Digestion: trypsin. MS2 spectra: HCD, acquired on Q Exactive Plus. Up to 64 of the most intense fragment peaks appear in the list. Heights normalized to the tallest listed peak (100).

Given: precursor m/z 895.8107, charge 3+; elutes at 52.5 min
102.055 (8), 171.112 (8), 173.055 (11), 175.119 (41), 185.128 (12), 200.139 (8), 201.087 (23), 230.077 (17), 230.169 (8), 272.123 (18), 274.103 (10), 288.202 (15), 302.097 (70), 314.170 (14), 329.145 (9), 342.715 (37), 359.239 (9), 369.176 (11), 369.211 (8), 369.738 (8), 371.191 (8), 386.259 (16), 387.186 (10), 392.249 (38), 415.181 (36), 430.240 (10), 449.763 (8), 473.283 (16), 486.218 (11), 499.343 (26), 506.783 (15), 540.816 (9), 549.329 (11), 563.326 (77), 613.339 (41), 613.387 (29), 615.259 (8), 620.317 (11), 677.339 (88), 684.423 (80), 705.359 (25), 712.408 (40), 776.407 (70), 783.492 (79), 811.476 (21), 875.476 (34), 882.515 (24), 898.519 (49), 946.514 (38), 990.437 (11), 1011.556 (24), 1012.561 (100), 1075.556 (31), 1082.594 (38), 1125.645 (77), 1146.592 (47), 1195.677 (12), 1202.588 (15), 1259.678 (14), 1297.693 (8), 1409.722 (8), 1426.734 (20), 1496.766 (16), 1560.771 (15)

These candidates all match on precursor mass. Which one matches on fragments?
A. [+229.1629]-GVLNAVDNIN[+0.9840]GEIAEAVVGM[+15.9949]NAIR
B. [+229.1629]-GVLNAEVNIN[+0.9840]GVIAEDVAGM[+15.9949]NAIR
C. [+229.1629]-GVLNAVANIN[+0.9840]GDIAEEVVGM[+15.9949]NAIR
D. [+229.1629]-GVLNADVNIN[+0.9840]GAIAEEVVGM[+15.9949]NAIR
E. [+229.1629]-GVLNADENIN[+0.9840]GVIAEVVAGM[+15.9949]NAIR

[+229.1629]-GVLNAVDNIN[+0.9840]GEIAEAVVGM[+15.9949]NAIR (A).

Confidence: highly likely, 95%
Ion assignments:
102.055  imm(E)
171.112  int. AV
173.055  int. N[+0.9840]G
175.119  y_1
185.128  int. IA
201.087  int. AE
230.077  int. DN
230.169  cleaved tag
272.123  int. AEA
288.202  y_2
302.097  int. N[+0.9840]GE
314.170  int. EIA
329.145  int. VDN
359.239  y_3
371.191  int. GEIA
386.259  b_2
415.181  int. IN[+0.9840]GE
473.283  y_4
499.343  b_3
613.339  y_6-64
613.387  b_4
620.317  y_5
677.339  y_6
684.423  b_5
712.408  y_7-64
776.407  y_7
783.492  b_6
811.476  y_8-64
875.476  y_8
882.515  y_9-64
898.519  b_7
946.514  y_9
1011.556  y_10-64
1012.561  b_8
1075.556  y_10
1082.594  y_11-64
1125.645  b_9
1146.592  y_11
1195.677  y_12-64
1259.678  y_12
1297.693  b_11
1426.734  b_12
1496.766  y_15-64
1560.771  y_15